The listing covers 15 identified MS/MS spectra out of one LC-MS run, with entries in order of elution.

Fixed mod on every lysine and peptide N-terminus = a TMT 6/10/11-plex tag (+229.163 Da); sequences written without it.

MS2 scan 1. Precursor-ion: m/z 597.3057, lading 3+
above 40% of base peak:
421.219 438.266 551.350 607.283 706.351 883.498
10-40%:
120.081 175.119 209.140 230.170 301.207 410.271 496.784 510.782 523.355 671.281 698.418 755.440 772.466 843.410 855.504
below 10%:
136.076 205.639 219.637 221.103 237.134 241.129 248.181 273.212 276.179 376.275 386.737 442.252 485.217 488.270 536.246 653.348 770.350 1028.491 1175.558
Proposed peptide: AHIFGQHVADYM(+15.99)R
Estimated confidence: 99%
Monoisotopic mass: 1788.8933 Da
Neutral mass: 1788.895 Da
Order not shown by the fragments: A9-D10, Y11-M12
Peaks accounted for:
  120.081 immonium F
  136.076 immonium Y
  175.119 y1
  209.140 int(HV-CO)
  219.637 b2²⁺
  230.170 cleaved tag
  237.134 int(HV)
  273.212 a1
  276.179 b3²⁺
  301.207 b1
  410.271 a2
  421.219 y3-CH4SO
  438.266 b2
  442.252 b6²⁺
  485.217 y3
  510.782 b7²⁺
  523.355 a3
  536.246 y4-CH4SO
  551.350 b3
  607.283 y5-CH4SO
  653.348 b10²⁺
  671.281 y5
  698.418 b4
  706.351 y6-CH4SO
  755.440 b5
  770.350 y6
  843.410 y7-CH4SO
  855.504 a6
  883.498 b6
  1028.491 y9-CH4SO
  1175.558 y10-CH4SO

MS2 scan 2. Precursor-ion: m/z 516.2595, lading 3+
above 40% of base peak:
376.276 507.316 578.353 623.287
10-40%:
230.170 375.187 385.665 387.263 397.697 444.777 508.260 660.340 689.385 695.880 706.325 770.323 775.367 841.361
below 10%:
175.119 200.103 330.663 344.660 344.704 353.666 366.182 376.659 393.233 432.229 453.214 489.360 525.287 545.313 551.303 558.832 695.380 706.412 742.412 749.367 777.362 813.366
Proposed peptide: YDDM(+15.99)AQAMK
Estimated confidence: 99%
Monoisotopic mass: 1545.7573 Da
Neutral mass: 1545.757 Da
Order not shown by the fragments: none
Peaks accounted for:
  200.103 int(AQ)
  230.170 cleaved tag
  376.276 y1
  393.233 b1
  507.316 y2
  508.260 b2
  578.353 y3
  623.287 b3
  689.385 y4-NH3
  706.325 b4-CH4SO
  706.412 y4
  770.323 b4
  777.362 b5-CH4SO
  813.366 a5
  841.361 b5

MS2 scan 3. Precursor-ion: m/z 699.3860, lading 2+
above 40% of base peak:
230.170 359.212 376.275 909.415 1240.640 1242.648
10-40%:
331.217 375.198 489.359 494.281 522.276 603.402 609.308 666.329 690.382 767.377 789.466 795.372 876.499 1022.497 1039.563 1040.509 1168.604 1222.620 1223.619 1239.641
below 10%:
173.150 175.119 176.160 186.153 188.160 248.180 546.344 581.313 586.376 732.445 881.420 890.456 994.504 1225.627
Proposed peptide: EYSGENLK
Estimated confidence: 99%
Monoisotopic mass: 1396.7604 Da
Neutral mass: 1396.757 Da
Order not shown by the fragments: none
Peaks accounted for:
  230.170 cleaved tag
  331.217 a1
  359.212 b1
  376.275 y1
  489.359 y2
  494.281 a2
  522.276 b2
  581.313 a3
  586.376 y3-NH3
  603.402 y3
  609.308 b3
  666.329 b4
  690.382 p-H2O²⁺
  732.445 y4
  767.377 a5
  789.466 y5
  795.372 b5
  876.499 y6
  881.420 a6
  909.415 b6
  994.504 a7
  1022.497 b7
  1039.563 y7

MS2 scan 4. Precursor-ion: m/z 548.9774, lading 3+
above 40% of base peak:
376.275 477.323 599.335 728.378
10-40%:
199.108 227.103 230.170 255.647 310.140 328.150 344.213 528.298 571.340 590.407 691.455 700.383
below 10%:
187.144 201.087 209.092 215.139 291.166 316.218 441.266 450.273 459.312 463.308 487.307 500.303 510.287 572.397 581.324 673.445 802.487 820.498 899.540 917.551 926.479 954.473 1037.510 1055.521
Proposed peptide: NPSAEPETLTK
Estimated confidence: 99%
Monoisotopic mass: 1643.9136 Da
Neutral mass: 1643.910 Da
Order not shown by the fragments: none
Peaks accounted for:
  187.144 int(TL-CO)
  199.108 int(EP-CO)
  201.087 int(AE)
  209.092 int(EP-H2O)
  215.139 int(TL)
  227.103 int(EP)
  230.170 cleaved tag
  310.140 int(PET-H2O)
  316.218 a1
  328.150 int(PET)
  344.213 b1
  376.275 y1
  441.266 b2
  450.273 y6-H2O²⁺
  459.312 y2-H2O
  477.323 y2
  500.303 a3
  510.287 b3-H2O
  528.298 b3
  571.340 a4
  572.397 y3-H2O
  581.324 b4-H2O
  590.407 y3
  599.335 b4
  673.445 y4-H2O
  691.455 y4
  700.383 a5
  728.378 b5
  802.487 y5-H2O
  820.498 y5
  899.540 y6-H2O
  917.551 y6
  926.479 a7
  954.473 b7
  1037.510 b8-H2O
  1055.521 b8

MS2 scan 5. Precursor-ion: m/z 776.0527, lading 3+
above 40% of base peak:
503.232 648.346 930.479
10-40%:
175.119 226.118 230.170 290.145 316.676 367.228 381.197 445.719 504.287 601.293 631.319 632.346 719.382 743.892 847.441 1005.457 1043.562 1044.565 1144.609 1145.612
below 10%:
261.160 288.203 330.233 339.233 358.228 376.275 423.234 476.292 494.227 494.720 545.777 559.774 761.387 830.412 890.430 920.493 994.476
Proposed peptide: HHQEEDITIM(+15.99)QAPQFTR
Estimated confidence: 99%
Monoisotopic mass: 2325.1375 Da
Neutral mass: 2325.136 Da
Order not shown by the fragments: T8-I9, P13-Q14, F15-T16
Peaks accounted for:
  175.119 y1
  226.118 int(PQ)
  230.170 cleaved tag
  316.676 b3²⁺
  339.233 a1
  367.228 b1
  381.197 b4²⁺
  423.234 y3
  445.719 b5²⁺
  476.292 a2
  494.227 b6-H2O²⁺
  494.720 b6-NH3²⁺
  503.232 b6²⁺
  504.287 b2
  559.774 b7²⁺
  601.293 b8-H2O²⁺
  631.319 y5-NH3
  632.346 b3
  648.346 y5
  719.382 y6
  761.387 b4
  830.412 y7-NH3
  847.441 y7
  890.430 b5
  930.479 y8-CH4SO
  994.476 y8
  1005.457 b6
  1043.562 y9-CH4SO
  1044.565 y9-CH4SO+i
  1144.609 y10-CH4SO
  1145.612 y10-CH4SO+i

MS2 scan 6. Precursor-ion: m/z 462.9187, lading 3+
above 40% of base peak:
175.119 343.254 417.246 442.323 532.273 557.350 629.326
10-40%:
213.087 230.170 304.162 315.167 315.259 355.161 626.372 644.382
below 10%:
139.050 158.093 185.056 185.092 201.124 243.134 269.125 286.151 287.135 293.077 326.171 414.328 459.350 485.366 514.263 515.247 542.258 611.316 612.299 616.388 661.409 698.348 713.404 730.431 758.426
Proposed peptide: LVDSNPDIER
Estimated confidence: 99%
Monoisotopic mass: 1385.7353 Da
Neutral mass: 1385.734 Da
Order not shown by the fragments: none
Peaks accounted for:
  158.093 y1-NH3
  175.119 y1
  185.092 int(PD-CO)
  213.087 int(PD)
  230.170 cleaved tag
  243.134 int(IE)
  286.151 y2-H2O
  287.135 y2-NH3
  304.162 y2
  315.167 y5²⁺
  315.259 a1
  326.171 int(PDI)
  343.254 b1
  414.328 a2
  417.246 y3
  442.323 b2
  514.263 y4-H2O
  515.247 y4-NH3
  532.273 y4
  557.350 b3
  611.316 y5-H2O
  612.299 y5-NH3
  616.388 a4
  626.372 b4-H2O
  629.326 y5
  644.382 b4
  730.431 a5
  758.426 b5

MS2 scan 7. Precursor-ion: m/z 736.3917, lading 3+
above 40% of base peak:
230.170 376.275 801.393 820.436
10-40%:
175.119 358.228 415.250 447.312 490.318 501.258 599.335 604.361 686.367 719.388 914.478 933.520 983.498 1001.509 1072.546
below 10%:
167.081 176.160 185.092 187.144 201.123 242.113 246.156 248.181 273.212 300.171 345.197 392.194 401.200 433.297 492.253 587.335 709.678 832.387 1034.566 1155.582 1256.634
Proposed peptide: QGPSSDISATTITDNNK
Estimated confidence: 99%
Monoisotopic mass: 2206.1483 Da
Neutral mass: 2206.153 Da
Order not shown by the fragments: P3-S4
Peaks accounted for:
  167.081 int(PS-H2O)
  185.092 int(PS)
  201.123 int(IS)
  230.170 cleaved tag
  242.113 int(GPS)
  358.228 b1
  376.275 y1
  415.250 b2
  490.318 y2
  587.335 y3-NH3
  599.335 b4
  604.361 y3
  686.367 b5
  719.388 y4
  801.393 b6
  820.436 y5
  914.478 b7
  933.520 y6
  983.498 b8-H2O
  1001.509 b8
  1034.566 y7
  1072.546 b9
  1155.582 b10-H2O
  1256.634 b11-H2O

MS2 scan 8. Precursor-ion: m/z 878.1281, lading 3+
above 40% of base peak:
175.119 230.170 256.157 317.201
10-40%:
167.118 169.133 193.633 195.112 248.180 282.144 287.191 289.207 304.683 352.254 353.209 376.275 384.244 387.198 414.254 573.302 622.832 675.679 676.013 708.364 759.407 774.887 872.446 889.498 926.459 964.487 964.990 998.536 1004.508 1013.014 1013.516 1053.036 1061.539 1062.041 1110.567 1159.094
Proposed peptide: SPPPPPSPVTSDTESVATLRPDR
Estimated confidence: 90%
Monoisotopic mass: 2631.3707 Da
Neutral mass: 2631.362 Da
Order not shown by the fragments: P6-S7, P8-D12, T13-R20, P21-D22
Peaks accounted for:
  175.119 y1
  230.170 cleaved tag
  282.144 int(PPS)
  289.207 a1
  317.201 b1
  387.198 y3
  414.254 b2
  573.302 int(PPPPPS)
  622.832 y11²⁺
  872.446 y16²⁺
  889.498 b7
  964.487 y18²⁺
  964.990 y18²⁺+i
  1004.508 y19-NH3²⁺
  1013.014 y19²⁺
  1013.516 y19²⁺+i
  1053.036 y20-NH3²⁺
  1061.539 y20²⁺
  1062.041 y20²⁺+i

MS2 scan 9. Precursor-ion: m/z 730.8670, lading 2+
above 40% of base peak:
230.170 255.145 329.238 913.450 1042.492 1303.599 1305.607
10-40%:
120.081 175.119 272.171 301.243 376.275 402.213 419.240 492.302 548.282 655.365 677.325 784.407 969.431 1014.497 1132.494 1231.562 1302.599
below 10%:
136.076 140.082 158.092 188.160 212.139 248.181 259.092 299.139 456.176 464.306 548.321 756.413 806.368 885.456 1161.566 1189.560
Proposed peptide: VYYEEEFPR
Estimated confidence: 99%
Monoisotopic mass: 1459.7186 Da
Neutral mass: 1459.719 Da
Order not shown by the fragments: none
Peaks accounted for:
  120.081 immonium F
  136.076 immonium Y
  158.092 y1-NH3
  175.119 y1
  230.170 cleaved tag
  255.145 y2-NH3
  259.092 int(EE)
  272.171 y2
  301.243 a1
  329.238 b1
  402.213 y3-NH3
  419.240 y3
  456.176 int(YYE)
  464.306 a2
  492.302 b2
  548.282 y4
  655.365 b3
  677.325 y5
  756.413 a4
  784.407 b4
  806.368 y6
  885.456 a5
  913.450 b5
  969.431 y7
  1014.497 a6
  1042.492 b6
  1132.494 y8
  1161.566 a7
  1189.560 b7

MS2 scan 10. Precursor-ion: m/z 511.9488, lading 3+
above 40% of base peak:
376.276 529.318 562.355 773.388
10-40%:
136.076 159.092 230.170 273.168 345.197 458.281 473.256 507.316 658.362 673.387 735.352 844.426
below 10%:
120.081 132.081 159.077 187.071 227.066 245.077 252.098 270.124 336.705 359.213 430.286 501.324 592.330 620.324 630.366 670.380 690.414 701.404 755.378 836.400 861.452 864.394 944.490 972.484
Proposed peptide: DLAEDAQWK
Estimated confidence: 99%
Monoisotopic mass: 1532.8241 Da
Neutral mass: 1532.825 Da
Order not shown by the fragments: none
Peaks accounted for:
  159.077 int(DA-CO)
  159.092 immonium W
  187.071 int(DA)
  227.066 int(ED-H2O)
  230.170 cleaved tag
  245.077 int(ED)
  273.168 y2-NH3²⁺
  345.197 b1
  376.276 y1
  430.286 a2
  458.281 b2
  501.324 a3
  529.318 b3
  562.355 y2
  630.366 a4
  658.362 b4
  673.387 y3-NH3
  690.414 y3
  755.378 b5-H2O
  773.388 b5
  844.426 b6
  944.490 a7
  972.484 b7

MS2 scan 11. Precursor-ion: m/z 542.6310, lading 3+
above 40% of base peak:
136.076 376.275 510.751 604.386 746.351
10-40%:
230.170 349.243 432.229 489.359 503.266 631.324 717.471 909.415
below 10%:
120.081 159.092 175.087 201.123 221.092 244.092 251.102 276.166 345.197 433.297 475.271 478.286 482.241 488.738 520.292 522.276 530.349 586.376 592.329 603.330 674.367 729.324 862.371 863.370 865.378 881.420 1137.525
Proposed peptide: DSAQDYLDIK
Estimated confidence: 99%
Monoisotopic mass: 1624.8714 Da
Neutral mass: 1624.871 Da
Order not shown by the fragments: none
Peaks accounted for:
  136.076 immonium Y
  230.170 cleaved tag
  244.092 int(QD)
  345.197 b1
  376.275 y1
  432.229 b2
  475.271 a3
  489.359 y2
  503.266 b3
  586.376 y3-H2O
  603.330 a4
  604.386 y3
  631.324 b4
  717.471 y4
  729.324 b5-NH3
  746.351 b5
  881.420 a6
  909.415 b6
  1137.525 b8

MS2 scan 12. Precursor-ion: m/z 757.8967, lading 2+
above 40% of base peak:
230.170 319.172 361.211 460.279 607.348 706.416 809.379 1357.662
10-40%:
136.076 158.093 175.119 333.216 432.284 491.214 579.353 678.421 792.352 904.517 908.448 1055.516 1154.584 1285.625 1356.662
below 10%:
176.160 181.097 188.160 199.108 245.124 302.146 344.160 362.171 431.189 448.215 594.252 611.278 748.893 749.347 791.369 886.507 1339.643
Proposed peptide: MVFVPTYEGSR
Estimated confidence: 99%
Monoisotopic mass: 1513.7802 Da
Neutral mass: 1513.779 Da
Order not shown by the fragments: P5-T6, G9-S10
Peaks accounted for:
  136.076 immonium Y
  158.093 y1-NH3
  175.119 y1
  181.097 int(PT-H2O)
  199.108 int(PT)
  230.170 cleaved tag
  245.124 y2-NH3
  302.146 y3-NH3
  319.172 y3
  333.216 a1
  344.160 int(PTY-H2O)
  361.211 b1
  362.171 int(PTY)
  431.189 y4-NH3
  432.284 a2
  448.215 y4
  460.279 b2
  491.214 int(PTYE)
  579.353 a3
  594.252 y5-NH3
  607.348 b3
  611.278 y5
  678.421 a4
  706.416 b4
  748.893 p-H2O²⁺
  791.369 y7-H2O
  792.352 y7-NH3
  809.379 y7
  886.507 b6-H2O
  904.517 b6
  908.448 y8
  1055.516 y9
  1154.584 y10

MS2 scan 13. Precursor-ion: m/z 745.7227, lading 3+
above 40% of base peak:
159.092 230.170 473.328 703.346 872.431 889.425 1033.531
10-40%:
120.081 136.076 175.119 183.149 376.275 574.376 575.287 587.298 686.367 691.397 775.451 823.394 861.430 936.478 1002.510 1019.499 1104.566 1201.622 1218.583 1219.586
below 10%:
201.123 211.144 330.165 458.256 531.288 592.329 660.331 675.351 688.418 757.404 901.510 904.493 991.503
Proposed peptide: ETDQWLTDLESNTPK
Estimated confidence: 99%
Monoisotopic mass: 2234.1472 Da
Neutral mass: 2234.146 Da
Order not shown by the fragments: E1-D3, T7-D8
Peaks accounted for:
  159.092 immonium W
  230.170 cleaved tag
  330.165 int(LTD)
  376.275 y1
  473.328 y2
  574.376 y3
  575.287 b3
  675.351 a4
  688.418 y4
  703.346 b4
  775.451 y5
  861.430 a5
  889.425 b5
  904.493 y6
  1002.510 b6
  1218.583 b8
  1219.586 b8+i

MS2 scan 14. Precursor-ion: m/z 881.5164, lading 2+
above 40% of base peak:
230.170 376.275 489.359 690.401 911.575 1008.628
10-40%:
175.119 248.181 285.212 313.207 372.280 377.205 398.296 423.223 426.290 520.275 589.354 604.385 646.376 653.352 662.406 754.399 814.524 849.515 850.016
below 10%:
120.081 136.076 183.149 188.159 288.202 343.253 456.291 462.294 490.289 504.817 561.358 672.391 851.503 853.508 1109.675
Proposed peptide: M(+15.99)IYTPPPLDIK
Estimated confidence: 99%
Monoisotopic mass: 1761.0152 Da
Neutral mass: 1761.018 Da
Order not shown by the fragments: P7-L8
Peaks accounted for:
  136.076 immonium Y
  230.170 cleaved tag
  376.275 y1
  377.205 b1
  423.223 int(PPLD)
  426.290 b2-CH4SO
  456.291 y6²⁺
  462.294 a2
  489.359 y2
  490.289 b2
  504.817 y7²⁺
  520.275 int(PPPLD)
  589.354 b3-CH4SO
  604.385 y3
  653.352 b3
  690.401 b4-CH4SO
  754.399 b4
  814.524 y5
  849.515 p-CH4SO²⁺
  911.575 y6
  1008.628 y7
  1109.675 y8

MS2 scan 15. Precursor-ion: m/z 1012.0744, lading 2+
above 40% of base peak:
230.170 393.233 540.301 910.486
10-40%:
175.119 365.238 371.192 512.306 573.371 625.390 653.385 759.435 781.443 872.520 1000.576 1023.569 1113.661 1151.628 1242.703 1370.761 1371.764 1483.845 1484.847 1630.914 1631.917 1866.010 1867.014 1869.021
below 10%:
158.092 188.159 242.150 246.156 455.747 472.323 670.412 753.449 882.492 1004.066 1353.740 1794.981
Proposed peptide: YFLQEIQLGETLIAR
Estimated confidence: 99%
Monoisotopic mass: 2022.1353 Da
Neutral mass: 2022.134 Da
Order not shown by the fragments: G9-E10
Peaks accounted for:
  158.092 y1-NH3
  175.119 y1
  230.170 cleaved tag
  242.150 int(LQ)
  246.156 y2
  365.238 a1
  371.192 int(LQE)
  393.233 b1
  472.323 y4
  512.306 a2
  540.301 b2
  573.371 y5
  625.390 a3
  653.385 b3
  753.449 a4
  759.435 y7
  781.443 b4
  872.520 y8
  882.492 a5
  910.486 b5
  1000.576 y9
  1023.569 b6
  1113.661 y10
  1151.628 b7
  1242.703 y11
  1353.740 y12-NH3
  1370.761 y12
  1371.764 y12+i
  1483.845 y13
  1484.847 y13+i
  1630.914 y14
  1631.917 y14+i

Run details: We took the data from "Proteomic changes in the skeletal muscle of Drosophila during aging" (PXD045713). The sample under study is from Drosophila melanogaster. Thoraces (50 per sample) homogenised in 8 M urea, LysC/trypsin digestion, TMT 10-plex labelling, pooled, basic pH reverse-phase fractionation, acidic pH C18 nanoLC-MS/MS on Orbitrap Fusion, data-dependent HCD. Proteolysis was carried out with trypsin. The spectra come from Orbitrap Fusion, and fragmentation was by HCD.